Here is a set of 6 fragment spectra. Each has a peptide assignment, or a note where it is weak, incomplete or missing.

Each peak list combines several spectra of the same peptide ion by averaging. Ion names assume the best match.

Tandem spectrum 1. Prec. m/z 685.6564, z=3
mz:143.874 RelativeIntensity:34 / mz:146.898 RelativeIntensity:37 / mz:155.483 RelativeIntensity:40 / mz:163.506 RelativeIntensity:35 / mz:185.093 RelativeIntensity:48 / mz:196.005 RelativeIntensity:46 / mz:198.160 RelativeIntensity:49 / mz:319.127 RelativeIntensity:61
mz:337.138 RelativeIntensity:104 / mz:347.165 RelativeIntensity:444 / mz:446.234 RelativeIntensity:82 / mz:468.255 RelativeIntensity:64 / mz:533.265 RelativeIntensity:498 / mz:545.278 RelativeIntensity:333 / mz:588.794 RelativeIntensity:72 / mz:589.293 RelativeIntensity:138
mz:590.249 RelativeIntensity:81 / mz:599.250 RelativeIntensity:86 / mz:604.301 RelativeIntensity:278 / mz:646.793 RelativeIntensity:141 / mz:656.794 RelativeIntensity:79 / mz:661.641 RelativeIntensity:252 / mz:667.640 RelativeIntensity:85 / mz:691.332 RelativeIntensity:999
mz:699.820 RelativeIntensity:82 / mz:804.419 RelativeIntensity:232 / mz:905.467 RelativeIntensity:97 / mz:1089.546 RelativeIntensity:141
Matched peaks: 347.165 y3, 446.234 y4, 533.265 y5, 604.301 y6, 691.332 y7, 804.419 y8, 905.467 y9, 1089.546 y11, 545.278 y11^2+, 588.794 y12^2+, 185.093 internal-SP
Match: D(hex)IQMTQSPSTLSASVGDR [secure]

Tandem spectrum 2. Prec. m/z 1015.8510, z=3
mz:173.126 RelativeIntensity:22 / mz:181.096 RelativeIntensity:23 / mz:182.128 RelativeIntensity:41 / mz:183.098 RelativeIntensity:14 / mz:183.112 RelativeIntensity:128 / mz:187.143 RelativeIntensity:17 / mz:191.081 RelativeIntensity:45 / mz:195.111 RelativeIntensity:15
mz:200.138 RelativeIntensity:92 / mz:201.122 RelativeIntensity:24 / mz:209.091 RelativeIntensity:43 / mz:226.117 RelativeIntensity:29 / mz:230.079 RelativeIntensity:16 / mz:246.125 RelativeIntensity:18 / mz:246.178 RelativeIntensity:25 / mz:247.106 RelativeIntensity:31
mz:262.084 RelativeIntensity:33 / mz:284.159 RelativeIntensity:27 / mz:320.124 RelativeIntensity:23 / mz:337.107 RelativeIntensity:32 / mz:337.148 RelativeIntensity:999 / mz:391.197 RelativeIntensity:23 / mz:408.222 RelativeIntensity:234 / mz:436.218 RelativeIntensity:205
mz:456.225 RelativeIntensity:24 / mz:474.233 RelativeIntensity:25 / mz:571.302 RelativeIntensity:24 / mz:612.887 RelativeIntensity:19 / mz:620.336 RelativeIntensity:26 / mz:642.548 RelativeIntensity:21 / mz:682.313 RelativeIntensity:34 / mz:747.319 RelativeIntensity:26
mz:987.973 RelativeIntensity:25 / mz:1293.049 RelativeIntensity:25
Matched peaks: 246.178 y2, 620.336 y5, 209.091 b2, 337.148 b3, 436.218 b4, 191.081 b2-18, 320.124 b3-17, 682.313 b6-18, 181.096 a2, 408.222 a4, 173.126 internal-SL-28, 183.112 internal-SL-18, 195.111 internal-PP, 201.122 internal-SL, 226.117 internal-PQ, 262.084 internal-TC(cam), 391.197 internal-QVY, 474.233 internal-TC(cam)LV
Match: E(pyro)PQVYTLPPSREEM(ox)TKNQVSLTC(cam)LVK [uncertain] / E(pyro)PQVYTLP(ox)PSREEMTKNQVSLTC(cam)LVK [outside chance] / E(pyro)PQVYTLPP(ox)SREEMTKNQVSLTC(cam)LVK [outside chance]

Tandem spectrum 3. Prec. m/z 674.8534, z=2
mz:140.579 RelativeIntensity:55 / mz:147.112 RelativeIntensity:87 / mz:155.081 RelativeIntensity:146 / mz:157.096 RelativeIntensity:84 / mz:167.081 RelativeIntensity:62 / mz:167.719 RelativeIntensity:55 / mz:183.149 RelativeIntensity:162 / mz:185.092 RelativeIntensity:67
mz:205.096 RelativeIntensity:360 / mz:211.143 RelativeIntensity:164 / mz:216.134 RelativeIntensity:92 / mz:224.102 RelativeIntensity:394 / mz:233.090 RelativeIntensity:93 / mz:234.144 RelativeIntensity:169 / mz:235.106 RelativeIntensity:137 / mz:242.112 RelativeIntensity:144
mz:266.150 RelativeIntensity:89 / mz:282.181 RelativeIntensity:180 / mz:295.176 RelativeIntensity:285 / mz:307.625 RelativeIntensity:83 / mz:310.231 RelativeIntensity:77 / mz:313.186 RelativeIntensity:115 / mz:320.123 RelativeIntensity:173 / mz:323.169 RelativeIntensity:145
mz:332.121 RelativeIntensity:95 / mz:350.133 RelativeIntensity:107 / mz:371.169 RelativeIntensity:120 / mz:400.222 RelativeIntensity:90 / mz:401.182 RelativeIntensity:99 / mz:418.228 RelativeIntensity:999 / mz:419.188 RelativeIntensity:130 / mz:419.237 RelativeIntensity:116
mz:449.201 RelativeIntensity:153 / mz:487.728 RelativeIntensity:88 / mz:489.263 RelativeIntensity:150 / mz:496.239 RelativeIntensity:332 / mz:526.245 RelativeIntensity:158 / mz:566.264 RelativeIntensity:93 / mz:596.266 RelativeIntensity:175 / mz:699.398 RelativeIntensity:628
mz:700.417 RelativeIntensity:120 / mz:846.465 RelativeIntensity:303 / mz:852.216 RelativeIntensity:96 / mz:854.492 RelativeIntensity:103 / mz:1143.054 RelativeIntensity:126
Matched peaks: 155.081 b2, 242.112 b3, 496.239 y8-17^2+, 224.102 b3-18, 323.169 b4-18
Match: GPSVFPLAPSSK(hex) [uncertain]

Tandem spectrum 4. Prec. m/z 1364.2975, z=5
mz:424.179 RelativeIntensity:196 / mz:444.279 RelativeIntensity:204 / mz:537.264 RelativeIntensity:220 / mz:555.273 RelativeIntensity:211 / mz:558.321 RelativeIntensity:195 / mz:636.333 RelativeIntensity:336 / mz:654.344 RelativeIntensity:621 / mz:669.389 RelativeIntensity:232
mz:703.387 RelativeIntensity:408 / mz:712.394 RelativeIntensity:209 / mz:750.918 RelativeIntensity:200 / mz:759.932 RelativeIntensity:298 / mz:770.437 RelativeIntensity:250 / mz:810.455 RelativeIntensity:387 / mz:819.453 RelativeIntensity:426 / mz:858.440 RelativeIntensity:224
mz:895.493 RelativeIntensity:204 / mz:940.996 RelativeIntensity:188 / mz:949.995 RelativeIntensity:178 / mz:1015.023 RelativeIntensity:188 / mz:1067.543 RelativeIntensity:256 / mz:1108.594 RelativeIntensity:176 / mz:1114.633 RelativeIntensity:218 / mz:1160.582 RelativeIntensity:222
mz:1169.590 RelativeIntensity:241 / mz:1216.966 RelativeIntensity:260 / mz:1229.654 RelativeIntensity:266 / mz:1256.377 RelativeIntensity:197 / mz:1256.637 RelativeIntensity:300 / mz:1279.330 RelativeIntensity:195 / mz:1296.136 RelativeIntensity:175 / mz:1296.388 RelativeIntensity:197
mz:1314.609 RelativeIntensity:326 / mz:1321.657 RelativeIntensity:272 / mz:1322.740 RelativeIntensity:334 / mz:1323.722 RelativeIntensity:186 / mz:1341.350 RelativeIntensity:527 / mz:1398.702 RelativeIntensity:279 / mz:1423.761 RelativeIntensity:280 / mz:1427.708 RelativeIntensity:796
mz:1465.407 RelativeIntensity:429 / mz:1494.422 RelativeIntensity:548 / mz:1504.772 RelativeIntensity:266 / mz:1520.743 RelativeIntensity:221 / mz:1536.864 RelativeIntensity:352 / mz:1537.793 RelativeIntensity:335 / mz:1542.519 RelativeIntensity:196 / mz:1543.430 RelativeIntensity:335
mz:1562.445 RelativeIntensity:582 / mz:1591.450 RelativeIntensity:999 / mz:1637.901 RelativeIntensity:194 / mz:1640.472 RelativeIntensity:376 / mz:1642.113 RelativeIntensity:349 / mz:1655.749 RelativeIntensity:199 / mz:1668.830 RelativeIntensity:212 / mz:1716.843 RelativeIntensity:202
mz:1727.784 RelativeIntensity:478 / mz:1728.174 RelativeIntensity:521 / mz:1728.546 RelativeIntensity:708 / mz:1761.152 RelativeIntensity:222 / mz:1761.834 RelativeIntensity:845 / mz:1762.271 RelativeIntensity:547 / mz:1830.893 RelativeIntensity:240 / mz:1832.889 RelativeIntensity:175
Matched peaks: 444.279 y4, 558.321 y5, 858.440 y7, 1114.633 y9, 1229.654 y10, 1716.843 y13, 1341.350 y34^3+, 1427.708 y37^3+, 1465.407 y38^3+, 1494.422 y39^3+, 1543.430 y40^3+, 1562.445 y41^3+, 1591.450 y42^3+, 1640.472 y43^3+, 1761.152 y46^3+, 555.273 b6, 654.344 b7, 1108.594 b11, 1322.740 b13, 1423.761 b14, 712.394 b14^2+, 1536.864 b15, 1637.901 b16, 819.453 b16^2+, 949.995 b18^2+, 1398.702 b27^2+, 703.387 y6-18, 424.179 b5-18, 537.264 b6-18, 636.333 b7-18, 759.932 b15-18^2+, 810.455 b16-18^2+, 940.996 b18-18^2+, 1015.023 b19-17^2+, 1160.582 b22-17^2+, 1832.889 b35-18^2+, 1323.722 b13 isotope
Match: ESGPALVKPTQTLTLTC(cam)TFSGFSLSTAGMSVGWIRQPPGKALEWLADIWWDDKKHYNPSLK [probable]

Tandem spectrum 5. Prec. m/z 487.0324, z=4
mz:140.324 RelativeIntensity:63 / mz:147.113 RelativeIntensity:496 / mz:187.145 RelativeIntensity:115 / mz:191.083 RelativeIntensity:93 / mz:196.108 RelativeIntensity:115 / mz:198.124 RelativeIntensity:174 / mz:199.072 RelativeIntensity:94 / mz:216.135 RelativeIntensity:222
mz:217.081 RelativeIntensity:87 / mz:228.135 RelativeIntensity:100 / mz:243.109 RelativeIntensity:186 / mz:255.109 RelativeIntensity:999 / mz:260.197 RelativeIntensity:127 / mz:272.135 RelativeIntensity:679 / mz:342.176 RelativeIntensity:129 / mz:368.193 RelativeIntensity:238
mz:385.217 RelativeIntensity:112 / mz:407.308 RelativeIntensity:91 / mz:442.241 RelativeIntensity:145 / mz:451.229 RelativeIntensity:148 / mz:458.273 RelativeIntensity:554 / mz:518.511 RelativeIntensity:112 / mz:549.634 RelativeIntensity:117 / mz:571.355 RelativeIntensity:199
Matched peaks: 147.113 y1, 260.197 y2, 458.273 y8^2+, 272.135 b2, 385.217 b3, 255.109 b2-17, 368.193 b3-17, 198.124 internal-SK-18, 199.072 internal-DT-18, 216.135 internal-SK, 217.081 internal-DT, 228.135 internal-QV, 243.109 internal-NQ, 342.176 internal-NQV
Match: DRLTISKDTSKNQVVLK [probable]

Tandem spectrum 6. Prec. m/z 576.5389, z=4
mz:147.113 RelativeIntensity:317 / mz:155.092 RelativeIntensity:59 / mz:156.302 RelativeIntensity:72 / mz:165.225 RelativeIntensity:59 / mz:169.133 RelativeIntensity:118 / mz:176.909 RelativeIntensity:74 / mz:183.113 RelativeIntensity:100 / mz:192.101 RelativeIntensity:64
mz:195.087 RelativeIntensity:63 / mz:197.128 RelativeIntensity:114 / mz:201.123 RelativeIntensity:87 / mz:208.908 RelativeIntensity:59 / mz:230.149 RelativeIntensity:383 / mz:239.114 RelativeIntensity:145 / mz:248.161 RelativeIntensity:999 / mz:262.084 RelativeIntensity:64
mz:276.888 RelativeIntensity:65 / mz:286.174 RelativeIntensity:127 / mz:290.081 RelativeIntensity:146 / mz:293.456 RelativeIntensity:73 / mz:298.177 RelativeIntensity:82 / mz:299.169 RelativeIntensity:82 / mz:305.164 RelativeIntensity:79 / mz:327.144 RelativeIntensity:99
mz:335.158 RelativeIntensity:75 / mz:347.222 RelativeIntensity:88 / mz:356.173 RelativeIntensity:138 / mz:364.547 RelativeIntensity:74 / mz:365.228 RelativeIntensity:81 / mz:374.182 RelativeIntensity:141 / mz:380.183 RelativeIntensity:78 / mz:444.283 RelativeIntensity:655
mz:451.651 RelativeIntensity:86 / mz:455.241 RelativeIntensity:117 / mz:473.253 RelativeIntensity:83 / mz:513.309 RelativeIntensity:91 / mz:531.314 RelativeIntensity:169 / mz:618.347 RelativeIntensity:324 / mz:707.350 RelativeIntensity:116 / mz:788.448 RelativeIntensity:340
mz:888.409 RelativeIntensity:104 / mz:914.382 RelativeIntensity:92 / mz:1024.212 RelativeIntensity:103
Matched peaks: 147.113 y1, 248.161 y2, 444.283 y4, 531.314 y5, 618.347 y6, 788.448 y8, 230.149 y2-18, 513.309 y5-18, 169.133 internal-PV-28, 183.113 internal-VT-18, 197.128 internal-PV, 201.123 internal-VT, 239.114 internal-TH, 262.084 internal-C(cam)E-28, 290.081 internal-C(cam)E, 298.177 internal-PVT, 299.169 internal-QGL
Match: HK(hex)VYAC(cam)EVTHQGLSSPVTK [probable]

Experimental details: Acquired with HCD fragmentation.